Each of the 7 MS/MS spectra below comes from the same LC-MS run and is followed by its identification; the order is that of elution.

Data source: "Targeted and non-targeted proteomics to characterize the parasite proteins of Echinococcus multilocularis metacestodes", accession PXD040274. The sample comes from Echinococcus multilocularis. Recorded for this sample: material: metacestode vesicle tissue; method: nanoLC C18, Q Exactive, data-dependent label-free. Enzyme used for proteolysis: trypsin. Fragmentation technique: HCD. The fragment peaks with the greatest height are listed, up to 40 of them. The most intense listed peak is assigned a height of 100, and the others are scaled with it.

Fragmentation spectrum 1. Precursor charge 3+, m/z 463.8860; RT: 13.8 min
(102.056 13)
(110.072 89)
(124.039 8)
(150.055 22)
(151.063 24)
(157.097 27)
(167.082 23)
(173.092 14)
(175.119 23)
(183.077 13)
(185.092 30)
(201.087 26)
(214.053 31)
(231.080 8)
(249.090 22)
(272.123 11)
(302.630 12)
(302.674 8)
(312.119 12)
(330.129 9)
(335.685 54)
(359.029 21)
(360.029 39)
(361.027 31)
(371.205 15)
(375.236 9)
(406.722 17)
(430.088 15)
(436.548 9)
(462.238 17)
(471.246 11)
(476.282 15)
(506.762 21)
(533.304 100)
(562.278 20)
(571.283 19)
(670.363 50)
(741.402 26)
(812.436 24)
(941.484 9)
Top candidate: TM[Oxidation]EAEAAHGTVTR 99%
Explained intensity: 71%
Peak annotations: 102.056: imm(E) | 110.072: imm(H) | 173.092: int(EA-28) | 175.119: y1 | 183.077: int(EA-18) | 185.092: b2-64 | 201.087: int(EA) | 231.080: b2-18 | 249.090: b2 | 272.123: int(AEA) | 312.119: int(EAE-18) | 330.129: int(EAE) | 335.685: y6^2 | 371.205: y7^2 | 375.236: y3 | 406.722: y8^2 | 462.238: y9-18^2 | 471.246: y9^2 | 476.282: y4 | 506.762: y10^2 | 533.304: y5 | 562.278: y11-18^2 | 571.283: y11^2 | 670.363: y6 | 741.402: y7 | 812.436: y8 | 941.484: y9

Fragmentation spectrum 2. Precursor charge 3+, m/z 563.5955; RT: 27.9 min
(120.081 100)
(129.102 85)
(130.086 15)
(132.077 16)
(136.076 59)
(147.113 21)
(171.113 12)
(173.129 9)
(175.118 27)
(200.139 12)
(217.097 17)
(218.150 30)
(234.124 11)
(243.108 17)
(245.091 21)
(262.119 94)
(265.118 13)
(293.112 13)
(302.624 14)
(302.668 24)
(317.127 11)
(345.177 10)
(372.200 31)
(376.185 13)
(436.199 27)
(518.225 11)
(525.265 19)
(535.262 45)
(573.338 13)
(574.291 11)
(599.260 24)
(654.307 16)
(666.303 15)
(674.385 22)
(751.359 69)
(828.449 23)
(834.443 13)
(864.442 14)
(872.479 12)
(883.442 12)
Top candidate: KVGEVTVDMMYGGM[Oxidation]R 90%
Explained intensity: 24%
Peak annotations: 136.076: imm(Y) | 175.118: y1 | 372.200: y4-64 | 436.199: y4 | 535.262: y5-64 | 599.260: y5 | 666.303: y6-64 | 828.449: b8

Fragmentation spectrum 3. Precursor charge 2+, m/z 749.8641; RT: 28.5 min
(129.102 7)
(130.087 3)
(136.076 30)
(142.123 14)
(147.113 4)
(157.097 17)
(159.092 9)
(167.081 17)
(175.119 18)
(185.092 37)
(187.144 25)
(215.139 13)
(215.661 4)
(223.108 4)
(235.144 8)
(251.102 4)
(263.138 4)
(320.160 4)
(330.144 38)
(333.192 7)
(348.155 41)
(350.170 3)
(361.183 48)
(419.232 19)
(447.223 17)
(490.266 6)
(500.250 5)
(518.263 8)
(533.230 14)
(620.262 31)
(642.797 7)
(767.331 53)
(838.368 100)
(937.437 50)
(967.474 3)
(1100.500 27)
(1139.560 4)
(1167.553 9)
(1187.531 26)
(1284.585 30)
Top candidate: ITPSYVAFSGDGER 99%
Explained intensity: 87%
Peak annotations: 136.076: imm(Y) | 157.097: int(PS-28) | 167.081: int(PS-18) | 175.119: y1 | 185.092: int(PS) | 187.144: a2 | 215.139: b2 | 223.108: int(SY-28) | 235.144: int(YV-28) | 251.102: int(SY) | 263.138: int(YV) | 330.144: int(PSY-18) | 348.155: int(PSY) | 350.170: int(SYV) | 361.183: y3 | 447.223: int(PSYV) | 518.263: int(PSYVA) | 533.230: y5 | 620.262: y6 | 642.797: y12^2 | 767.331: y7 | 838.368: y8 | 937.437: y9 | 1100.500: y10 | 1187.531: y11 | 1284.585: y12

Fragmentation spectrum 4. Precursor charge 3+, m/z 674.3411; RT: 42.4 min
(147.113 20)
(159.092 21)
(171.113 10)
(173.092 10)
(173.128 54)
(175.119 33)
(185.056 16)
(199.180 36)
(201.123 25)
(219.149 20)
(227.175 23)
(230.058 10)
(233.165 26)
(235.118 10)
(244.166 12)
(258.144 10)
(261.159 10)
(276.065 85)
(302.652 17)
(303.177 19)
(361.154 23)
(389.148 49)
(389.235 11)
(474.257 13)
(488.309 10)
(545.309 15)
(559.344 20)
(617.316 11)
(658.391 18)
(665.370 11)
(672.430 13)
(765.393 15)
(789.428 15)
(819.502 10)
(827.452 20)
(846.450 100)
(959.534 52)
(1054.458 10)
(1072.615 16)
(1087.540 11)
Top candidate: VFPHDQDTGGFFIAVLEK via the M+1 peak 90%
Explained intensity: 14%
Peak annotations: 147.113: y1 | 219.149: a2 | 258.144: y2-18 | 389.235: y3 | 488.309: y4 | 559.344: y5 | 672.430: y6 | 819.502: y7 | 1054.458: b10

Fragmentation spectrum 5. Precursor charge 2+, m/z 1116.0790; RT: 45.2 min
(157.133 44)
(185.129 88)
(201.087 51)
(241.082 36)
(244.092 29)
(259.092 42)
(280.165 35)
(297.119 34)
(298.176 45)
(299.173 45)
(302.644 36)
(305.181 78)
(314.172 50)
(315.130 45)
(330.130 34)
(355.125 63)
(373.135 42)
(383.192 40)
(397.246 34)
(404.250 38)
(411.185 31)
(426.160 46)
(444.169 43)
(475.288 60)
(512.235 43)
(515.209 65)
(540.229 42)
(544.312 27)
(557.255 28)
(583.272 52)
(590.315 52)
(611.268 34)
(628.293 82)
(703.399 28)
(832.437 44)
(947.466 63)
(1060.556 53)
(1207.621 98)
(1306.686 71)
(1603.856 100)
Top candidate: LAEENAPSIVFIDEIDAVGTK 99%
Explained intensity: 82%
Peak annotations: 157.133: a2 | 185.129: b2 | 201.087: int(AE) | 241.082: int(EE-18) | 244.092: int(EN) | 259.092: int(EE) | 280.165: int(PSI-18) | 297.119: int(ENA-18) | 298.176: int(PSI) | 305.181: y3 | 314.172: b3 | 315.130: int(ENA) | 330.130: int(AEE) | 355.125: int(EEN-18) | 373.135: int(EEN) | 397.246: int(PSIV) | 404.250: y4 | 444.169: int(AEEN) | 475.288: y5 | 540.229: b5-17 | 544.312: int(PSIVF) | 557.255: b5 | 590.315: y6 | 611.268: b6-17 | 628.293: b6 | 703.399: y7 | 832.437: y8 | 947.466: y9 | 1060.556: y10 | 1207.621: y11 | 1306.686: y12 | 1603.856: y15

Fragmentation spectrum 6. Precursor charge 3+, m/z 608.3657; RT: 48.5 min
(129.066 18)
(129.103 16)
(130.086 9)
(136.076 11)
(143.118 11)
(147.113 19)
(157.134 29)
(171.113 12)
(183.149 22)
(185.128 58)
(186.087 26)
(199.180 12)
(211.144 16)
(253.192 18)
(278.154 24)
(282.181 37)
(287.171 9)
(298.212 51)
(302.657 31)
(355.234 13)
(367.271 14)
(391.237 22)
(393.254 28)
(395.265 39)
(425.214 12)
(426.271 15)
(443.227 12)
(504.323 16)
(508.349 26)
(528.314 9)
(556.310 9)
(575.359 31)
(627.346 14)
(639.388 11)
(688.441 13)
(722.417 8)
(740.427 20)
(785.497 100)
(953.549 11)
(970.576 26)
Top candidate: IAILGASGGIGQPLALLMK 99%
Explained intensity: 81%
Peak annotations: 129.066: int(GA) | 129.103: y1-18 | 130.086: y1-17 | 143.118: int(LG-28) | 147.113: y1 | 157.134: a2 | 171.113: int(LG) | 183.149: int(PL-28) | 185.128: b2 | 186.087: int(GQ) | 211.144: int(PL) | 278.154: y2 | 282.181: int(PLA) | 298.212: b3 | 355.234: int(AILG) | 391.237: y3 | 393.254: y7^2 | 395.265: int(PLAL) | 504.323: y4 | 508.349: int(PLALL) | 575.359: y5 | 639.388: int(PLALLM) | 688.441: y6 | 722.417: b9-18 | 740.427: b9 | 785.497: y7 | 953.549: y9-17 | 970.576: y9

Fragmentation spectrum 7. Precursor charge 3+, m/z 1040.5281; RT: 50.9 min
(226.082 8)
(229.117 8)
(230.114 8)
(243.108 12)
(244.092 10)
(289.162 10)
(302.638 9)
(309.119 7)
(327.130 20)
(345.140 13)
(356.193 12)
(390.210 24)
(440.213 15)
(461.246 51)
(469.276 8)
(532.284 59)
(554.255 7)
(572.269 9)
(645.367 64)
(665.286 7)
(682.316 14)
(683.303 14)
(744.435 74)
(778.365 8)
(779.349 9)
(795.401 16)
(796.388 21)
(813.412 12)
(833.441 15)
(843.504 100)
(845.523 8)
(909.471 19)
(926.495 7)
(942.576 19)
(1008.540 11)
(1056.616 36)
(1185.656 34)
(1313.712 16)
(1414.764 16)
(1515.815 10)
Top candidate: ENTLNQLLVEMDGFTTQENVVVLAATNR 99%
Explained intensity: 92%
Peak annotations: 226.082: b2-18 | 229.117: int(VE) | 230.114: int(TQ) | 243.108: int(NQ) | 244.092: b2 | 289.162: y2 | 327.130: b3-18 | 345.140: b3 | 356.193: int(LNQ) | 390.210: y3 | 440.213: b4-18 | 461.246: y4 | 469.276: int(LNQL) | 532.284: y5 | 554.255: b5-18 | 572.269: b5 | 645.367: y6 | 682.316: b6-18 | 683.303: b6-17 | 744.435: y7 | 795.401: b7-18 | 796.388: b7-17 | 813.412: b7 | 843.504: y8 | 909.471: b8-17 | 926.495: b8 | 942.576: y9 | 1008.540: b9-17 | 1056.616: y10 | 1185.656: y11 | 1313.712: y12 | 1414.764: y13 | 1515.815: y14